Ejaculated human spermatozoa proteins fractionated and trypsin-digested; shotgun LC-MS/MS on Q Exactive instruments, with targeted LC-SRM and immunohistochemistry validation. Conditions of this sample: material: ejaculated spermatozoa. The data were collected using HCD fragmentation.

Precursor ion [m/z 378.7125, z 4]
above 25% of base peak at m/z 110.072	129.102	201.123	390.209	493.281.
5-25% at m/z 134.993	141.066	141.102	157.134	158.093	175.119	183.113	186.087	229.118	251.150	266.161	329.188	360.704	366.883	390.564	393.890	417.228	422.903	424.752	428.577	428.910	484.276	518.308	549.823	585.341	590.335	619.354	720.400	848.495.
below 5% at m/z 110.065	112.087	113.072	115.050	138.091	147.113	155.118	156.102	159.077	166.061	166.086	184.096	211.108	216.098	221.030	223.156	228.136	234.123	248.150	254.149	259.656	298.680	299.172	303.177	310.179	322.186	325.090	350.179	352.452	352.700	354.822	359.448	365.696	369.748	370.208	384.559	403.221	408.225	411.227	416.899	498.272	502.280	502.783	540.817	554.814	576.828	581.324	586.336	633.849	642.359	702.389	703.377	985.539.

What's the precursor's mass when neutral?
1510.821 Da, the result of (m/z minus 1.00728) times 4.

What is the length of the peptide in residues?
Number of residues: 13.

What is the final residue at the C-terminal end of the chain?
Residue: arginine (R).

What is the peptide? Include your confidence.
DLNALHKTTKSQR
ID confidence: high, 99%
Runners-up: -

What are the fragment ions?
imm. H = 110.07, imm. R-NH3 = 112.09, y1-NH3 = 158.09, y1 = 175.12, int(NA) = 186.09, a2 = 201.12, b2-H2O = 211.11, int(SQ) = 216.10, int(LH-CO) = 223.16, int(LN) = 228.14, b2 = 229.12, int(LH) = 251.15, y4++ = 259.66, int(HK) = 266.16, int(LNA) = 299.17, y2 = 303.18, y5++ = 310.18, int(ALH) = 322.19, y8+++ = 329.19, y6++ = 360.70, y9+++ = 366.88, y3 = 390.21, y10+++ = 390.56, y7++ = 424.75, y11+++ = 428.58, y11+++ M+1 = 428.91, y8-H2O++ = 484.28, y8++ = 493.28, y4 = 518.31, y9-H2O++ = 540.82, y9++ = 549.82, y10-NH3++ = 576.83, y10++ = 585.34, y5 = 619.35, y11-NH3++ = 633.85, y11++ = 642.36, y6-H2O = 702.39, y6-NH3 = 703.38, y6 = 720.40, y7 = 848.50

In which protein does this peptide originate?
Semenogelin-1 (SEMG1, P04279), residues 86 to 98.

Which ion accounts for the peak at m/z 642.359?
The ion y11++ accounts for m/z 642.359: the last 11 residues (NALHKTTKSQR), charge 2+.

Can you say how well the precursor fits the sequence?
Theoretical m/z = 378.7127, thus error = -0.5 ppm.

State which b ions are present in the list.
b2.